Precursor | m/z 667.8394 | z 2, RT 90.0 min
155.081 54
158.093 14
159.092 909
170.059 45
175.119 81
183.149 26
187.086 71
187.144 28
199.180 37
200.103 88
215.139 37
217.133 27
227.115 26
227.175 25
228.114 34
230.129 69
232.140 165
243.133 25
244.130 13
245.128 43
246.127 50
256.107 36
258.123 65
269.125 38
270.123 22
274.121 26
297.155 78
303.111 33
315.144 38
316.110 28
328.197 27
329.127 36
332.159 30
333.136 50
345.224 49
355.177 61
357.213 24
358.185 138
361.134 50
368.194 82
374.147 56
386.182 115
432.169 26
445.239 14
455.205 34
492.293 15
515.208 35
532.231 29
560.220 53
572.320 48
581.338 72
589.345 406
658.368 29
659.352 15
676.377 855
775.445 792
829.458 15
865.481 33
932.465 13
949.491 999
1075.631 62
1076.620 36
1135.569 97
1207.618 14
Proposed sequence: AGAWC(+71.04)VSPFIGR
Posterior probability: 90%
Formula: C61H91N17O15S; Monoisotopic mass: 1333.6601 Da
What each peak is:
| m/z | ion |
|---|---|
| 158.093 | y(1)-NH3 |
| 159.092 | imm W |
| 175.119 | y(1) |
| 200.103 | b(3) |
| 217.133 | internal PF-CO |
| 230.129 | internal AW-CO |
| 232.140 | y(2) |
| 245.128 | internal PF |
| 246.127 | internal C(+71.04)V-CO |
| 258.123 | internal AW |
| 274.121 | internal C(+71.04)V |
| 315.144 | internal GAW |
| 328.197 | y(3)-NH3 |
| 332.159 | internal SPF |
| 333.136 | internal WC(+71.04)-CO |
| 345.224 | y(3) |
| 358.185 | a(4) |
| 361.134 | internal WC(+71.04) |
| 386.182 | b(4) |
| 432.169 | internal AWC(+71.04) |
| 492.293 | y(4) |
| 572.320 | y(5)-NH3 |
| 589.345 | y(5) |
| 658.368 | y(6)-H2O |
| 659.352 | y(6)-NH3 |
| 676.377 | y(6) |
| 775.445 | y(7) |
| 932.465 | y(8)-NH3 |
| 949.491 | y(8) |
| 1135.569 | y(9) |

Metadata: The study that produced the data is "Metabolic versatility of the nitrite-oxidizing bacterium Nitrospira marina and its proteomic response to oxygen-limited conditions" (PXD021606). Organism of origin: Nitrospira marina Nb-295. The peptides result from digestion with trypsin. MS/MS acquired on Q Exactive.